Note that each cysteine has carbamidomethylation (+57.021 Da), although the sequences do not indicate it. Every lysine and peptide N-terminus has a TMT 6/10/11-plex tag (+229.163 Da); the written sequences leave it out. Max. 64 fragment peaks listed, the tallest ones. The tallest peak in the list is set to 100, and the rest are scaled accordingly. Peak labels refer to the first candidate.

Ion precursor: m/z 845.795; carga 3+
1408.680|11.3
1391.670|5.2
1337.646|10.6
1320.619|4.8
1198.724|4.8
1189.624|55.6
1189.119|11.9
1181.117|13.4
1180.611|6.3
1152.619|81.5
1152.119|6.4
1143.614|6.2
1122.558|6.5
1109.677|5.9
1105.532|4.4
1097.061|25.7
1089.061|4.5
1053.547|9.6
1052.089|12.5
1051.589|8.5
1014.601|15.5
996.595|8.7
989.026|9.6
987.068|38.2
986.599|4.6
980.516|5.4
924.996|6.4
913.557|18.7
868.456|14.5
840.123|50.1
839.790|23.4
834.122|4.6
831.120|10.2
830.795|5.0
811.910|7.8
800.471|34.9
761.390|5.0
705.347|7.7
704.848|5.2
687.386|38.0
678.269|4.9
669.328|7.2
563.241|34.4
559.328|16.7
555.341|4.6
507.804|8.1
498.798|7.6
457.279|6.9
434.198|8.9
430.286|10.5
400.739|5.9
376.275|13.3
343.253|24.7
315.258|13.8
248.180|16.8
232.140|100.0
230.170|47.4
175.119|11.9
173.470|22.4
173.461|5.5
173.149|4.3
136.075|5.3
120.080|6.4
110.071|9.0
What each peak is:
ion	m/z
y1+	175.119
tag ion	230.170
y2+	232.140
a1+	315.258
b1+	343.253
b2+	430.286
y4+	434.198
b3+	559.328
y5+	563.241
y10++	669.328
y6+	678.269
b4+	687.386
y11++	704.848
y11++ 13C	705.347
y12++	761.390
b5+	800.471
y13++	811.910
prec-H2O+++	839.790
prec-NH3+++	840.123
y14++	868.456
b6+	913.557
y15++	924.996
y16-NH3++	980.516
b14++	987.068
y16++	989.026
b7-H2O+	996.595
b7+	1014.601
b15++	1051.589
b15++ 13C	1052.089
y17++	1053.547
y18++	1097.061
y8-NH3+	1105.532
b8-H2O+	1109.677
y8+	1122.558
b17-H2O++	1143.614
b17++	1152.619
b9+	1198.724
y10-NH3+	1320.619
y10+	1337.646
y11-NH3+	1391.670
y11+	1408.680
Best candidate: ISEQILTIASQSKDESDGR
Est. probability: 0.99
Alternatives: none found
Calculated mass: 2534.3594 Da; Matched intensity: 76%; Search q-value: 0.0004; Source protein: MIF4G domain-containing protein (CTHT_0071550, G0SFP0); Position in protein: 1211-1229; Species: Chaetomium thermophilum; Residues the ladder does not order: S10-Q11, S12-K13, S16-D17

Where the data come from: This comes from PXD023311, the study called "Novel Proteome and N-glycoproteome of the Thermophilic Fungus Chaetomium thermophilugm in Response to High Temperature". Material from Thermochaetoides thermophila was analysed. Sample conditions: strain: CGMCC 3.17990; material: mycelium; medium: CCM medium; time: 3 days growth; temperature: 30, 50 and 55 °C mixed in one TMT set; fraction: 2. Protease for the digest: trypsin. These are HCD spectra acquired on Q Exactive Plus.